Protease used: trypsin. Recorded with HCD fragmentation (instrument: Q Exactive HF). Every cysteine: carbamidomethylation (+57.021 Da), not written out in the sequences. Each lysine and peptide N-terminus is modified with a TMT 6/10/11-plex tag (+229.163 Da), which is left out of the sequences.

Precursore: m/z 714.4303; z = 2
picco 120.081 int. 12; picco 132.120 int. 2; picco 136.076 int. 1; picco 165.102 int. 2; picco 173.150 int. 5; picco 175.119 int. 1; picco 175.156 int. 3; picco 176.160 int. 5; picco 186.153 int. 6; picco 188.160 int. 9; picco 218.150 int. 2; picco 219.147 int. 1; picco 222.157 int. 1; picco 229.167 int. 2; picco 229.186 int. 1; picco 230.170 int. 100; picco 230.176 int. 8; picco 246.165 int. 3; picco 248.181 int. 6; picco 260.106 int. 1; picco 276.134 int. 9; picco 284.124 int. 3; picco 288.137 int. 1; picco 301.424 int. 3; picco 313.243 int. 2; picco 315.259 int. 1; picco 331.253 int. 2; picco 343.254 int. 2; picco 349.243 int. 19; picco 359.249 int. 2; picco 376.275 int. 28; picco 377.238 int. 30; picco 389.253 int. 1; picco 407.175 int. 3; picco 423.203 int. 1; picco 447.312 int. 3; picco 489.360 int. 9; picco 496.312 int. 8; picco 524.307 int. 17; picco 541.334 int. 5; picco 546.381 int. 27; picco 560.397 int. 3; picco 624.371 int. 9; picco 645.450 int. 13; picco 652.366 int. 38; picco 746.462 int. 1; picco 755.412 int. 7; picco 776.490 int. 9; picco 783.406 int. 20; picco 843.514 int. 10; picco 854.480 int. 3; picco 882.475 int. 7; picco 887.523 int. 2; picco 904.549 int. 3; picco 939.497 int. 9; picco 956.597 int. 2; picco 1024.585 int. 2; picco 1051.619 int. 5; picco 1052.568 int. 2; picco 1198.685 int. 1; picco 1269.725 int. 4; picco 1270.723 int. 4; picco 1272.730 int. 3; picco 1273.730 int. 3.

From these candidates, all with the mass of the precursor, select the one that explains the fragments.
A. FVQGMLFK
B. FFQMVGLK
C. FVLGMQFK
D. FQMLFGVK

Option: B; peptide: FFQMVGLK. Matched b and y ions stand at 4 for A, 13 for B, 4 for C and 4 for D.

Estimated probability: 99%
Identified fragments:
- 120.081: imm F
- 230.170: whole tag
- 260.106: internal QM
- 276.134: internal FQ
- 288.137: internal MVG
- 349.243: a1+
- 359.249: y1-NH3+
- 376.275: y1+
- 377.238: b1+
- 407.175: internal FQM
- 489.360: y2+
- 496.312: a2+
- 524.307: b2+
- 546.381: y3+
- 624.371: a3+
- 645.450: y4+
- 652.366: b3+
- 755.412: a4+
- 776.490: y5+
- 783.406: b4+
- 854.480: a5+
- 882.475: b5+
- 887.523: y6-NH3+
- 904.549: y6+
- 939.497: b6+
- 1051.619: y7+